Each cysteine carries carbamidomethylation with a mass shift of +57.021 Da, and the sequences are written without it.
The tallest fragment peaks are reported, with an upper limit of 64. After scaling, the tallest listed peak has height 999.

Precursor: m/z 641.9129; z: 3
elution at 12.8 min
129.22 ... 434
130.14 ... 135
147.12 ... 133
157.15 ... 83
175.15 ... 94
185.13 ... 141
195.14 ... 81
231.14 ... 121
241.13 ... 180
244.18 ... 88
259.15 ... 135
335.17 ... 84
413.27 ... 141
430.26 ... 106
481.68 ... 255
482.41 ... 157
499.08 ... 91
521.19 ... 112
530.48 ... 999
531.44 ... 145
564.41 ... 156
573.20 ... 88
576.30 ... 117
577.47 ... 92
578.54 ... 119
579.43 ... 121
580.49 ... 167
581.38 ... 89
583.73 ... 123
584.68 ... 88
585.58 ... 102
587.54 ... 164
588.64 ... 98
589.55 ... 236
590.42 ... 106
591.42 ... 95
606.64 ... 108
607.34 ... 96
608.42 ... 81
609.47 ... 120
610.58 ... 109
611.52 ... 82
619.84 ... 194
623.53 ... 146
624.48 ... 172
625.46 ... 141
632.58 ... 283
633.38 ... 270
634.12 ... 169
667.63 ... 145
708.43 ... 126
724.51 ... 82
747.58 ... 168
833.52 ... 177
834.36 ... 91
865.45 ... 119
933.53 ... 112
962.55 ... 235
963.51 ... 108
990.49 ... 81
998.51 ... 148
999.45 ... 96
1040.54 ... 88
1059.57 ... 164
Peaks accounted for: 530.48 = b9++ or y9++ | 962.55 = y8 or b8 | 241.13 = b2-H2O | 833.52 = y14++ | 747.58 = y12++ | 587.54 = y10++ | 1059.57 = y9 or b9 | 667.63 = y11++ | 413.27 = b4-H2O | 259.15 = b2 | 579.43 = y4 | 231.14 = a2 | 609.47 = b11++ | 865.45 = y7 or b7 | 175.15 = y1 | 335.17 = y2
What it could be: {"EEGDCCNPPGTKDECR": "99%"}
Formula: C72H114N24O32S3; Monoisotopic mass: 1922.7193 Da; Precursor mass error: -1.3 ppm; Share of listed intensity explained: 33%; Species: Exaiptasia diaphana; Neutral mass: 1922.717 Da

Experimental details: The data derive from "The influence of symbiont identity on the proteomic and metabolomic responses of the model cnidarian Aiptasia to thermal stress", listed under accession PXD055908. The sample originates from Exaiptasia diaphana. Digest: trypsin. The spectra come from Orbitrap Fusion Lumos, and fragmentation was by HCD. Fragment m/z values are accurate only to about 0.5.